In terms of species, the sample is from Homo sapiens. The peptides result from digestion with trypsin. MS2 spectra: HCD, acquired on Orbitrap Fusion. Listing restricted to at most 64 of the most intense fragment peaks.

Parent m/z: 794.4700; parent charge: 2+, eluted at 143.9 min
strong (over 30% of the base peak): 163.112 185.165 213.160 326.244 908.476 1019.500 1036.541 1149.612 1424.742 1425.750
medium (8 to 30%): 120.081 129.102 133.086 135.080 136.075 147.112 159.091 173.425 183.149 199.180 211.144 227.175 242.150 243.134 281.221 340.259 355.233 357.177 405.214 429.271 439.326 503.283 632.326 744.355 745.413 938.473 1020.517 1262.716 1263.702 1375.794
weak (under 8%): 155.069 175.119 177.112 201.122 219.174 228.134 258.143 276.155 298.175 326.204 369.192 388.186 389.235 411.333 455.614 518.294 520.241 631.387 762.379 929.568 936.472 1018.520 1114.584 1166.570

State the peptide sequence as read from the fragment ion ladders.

Precursor neutral mass is 1586.925 Da (m/z 794.4700, charge state 2+).

Start at 19.018 (water plus a proton) and follow the y series from the C-terminus:
y1 147.112: +128.094 = K
y2 276.155: +129.043 = E
y3 389.235: +113.080 = L/I
y4 503.283: +114.048 = N
y5 632.326: +129.043 = E
y6 745.413: +113.087 = L/I
y7 908.476: +163.063 = Y
y8 1036.541: +128.065 = Q
y9 1149.612: +113.071 = L/I
y11 1375.794: +226.182 = a mass that would fit L/I + L/I
End of the y ladder to MH+: 212.14 = perhaps L/I + V (order unknown)

b-ion series, N-terminus onward, starting at 1.007 (a proton):
b2 213.160: +212.153 = perhaps L/I + V (order unknown)
b3 326.244: +113.084 = L/I
b4 439.326: +113.082 = L/I

These singly charged ions give only part of the sequence: [212.153]LLLQYLENLEK. L stands for leucine or isoleucine, which have the same mass.

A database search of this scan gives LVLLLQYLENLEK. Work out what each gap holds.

Gap 212.153 -> LV (212.152)
The whole peptide comes to 1586.928 Da, against 1586.925 measured.

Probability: 0.99
Ions assigned:
- y1 +K, 147.112
- y2 +E, 276.155
- y3 +L, 389.235
- y4 +N, 503.283
- y5 +E, 632.326
- y6 +L, 745.413
- y7 +Y, 908.476
- y8 +Q, 1036.541
- y9 +L, 1149.612
- y10 +L, 1262.716
- y11 +L, 1375.794
- b2 +LV, 213.160
- b3 +L, 326.244
- b4 +L, 439.326
- y1-H2O, 129.102
- y2-H2O, 258.143
- y8-H2O, 1018.520
- y8-NH3, 1019.500
- a2, 185.165
- a4, 411.333
- internal-LL-CO, 199.180
- internal-LL, 227.175
- internal-NL, 228.134
- internal-LQ, 242.150
- internal-LE, 243.134
- internal-LLL, 340.259
- internal-LLQ, 355.233
- internal-LEN, 357.177
- internal-LQY, 405.214
- internal-LLQY, 518.294
- internal-YLEN, 520.241
- immonium Y, 136.075